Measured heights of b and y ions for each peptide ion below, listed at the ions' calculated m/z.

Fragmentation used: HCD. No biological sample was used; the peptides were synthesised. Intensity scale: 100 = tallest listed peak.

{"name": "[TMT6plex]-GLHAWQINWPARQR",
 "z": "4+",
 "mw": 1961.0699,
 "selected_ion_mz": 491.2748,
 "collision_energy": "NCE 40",
 "mz": [175.119, 269.171, 287.192, 303.178, 304.690, 314.188, 397.729, 400.276, 407.228, 459.279, 461.758, 464.249, 520.791, 537.335, 584.820, 608.372, 627.369, 677.860, 713.379, 794.451, 813.448, 927.491],
 "ab": [29, 44, 29, 5, 9, 6, 4, 100, 4, 3, 12, 9, 12, 32, 23, 17, 11, 14, 11, 2, 3, 3],
 "ann": ["y1", "b3 2+", "b1", "y2", "b4 2+", "y5 2+", "b5 2+", "b2", "y6 2+", "y3", "b6 2+", "y7 2+", "y8 2+", "b3", "y9 2+", "b4", "y5", "y10 2+", "y11 2+", "b5", "y6", "y7"]}

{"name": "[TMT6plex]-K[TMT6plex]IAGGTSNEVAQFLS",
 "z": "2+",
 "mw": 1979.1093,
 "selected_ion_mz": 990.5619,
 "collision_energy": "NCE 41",
 "mz": [219.134, 537.340, 587.428, 594.361, 658.882, 700.512, 708.417, 743.935, 771.549, 828.571, 885.592, 986.640, 1073.672, 1187.715, 1316.757, 1415.826],
 "ab": [4, 30, 41, 80, 100, 13, 13, 5, 9, 5, 5, 4, 3, 8, 7, 2],
 "ann": ["y2", "b7 2+", "b1", "b8 2+", "b9 2+", "b2", "b10 2+", "b11 2+", "b3", "b4", "b5", "b6", "b7", "b8", "b9", "b10"]}

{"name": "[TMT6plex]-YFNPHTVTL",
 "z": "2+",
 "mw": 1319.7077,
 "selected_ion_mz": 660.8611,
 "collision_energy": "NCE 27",
 "mz": [233.150, 393.234, 433.266, 444.732, 495.256, 540.302, 544.790, 570.325, 595.314, 654.345, 667.377, 751.398, 888.457, 989.504],
 "ab": [9, 1, 2, 31, 100, 2, 53, 1, 44, 19, 5, 2, 7, 2],
 "ann": ["y2", "b1", "y4", "b5 2+", "b6 2+", "b2", "b7 2+", "y5", "b8 2+", "b3", "y6", "b4", "b5", "b6"]}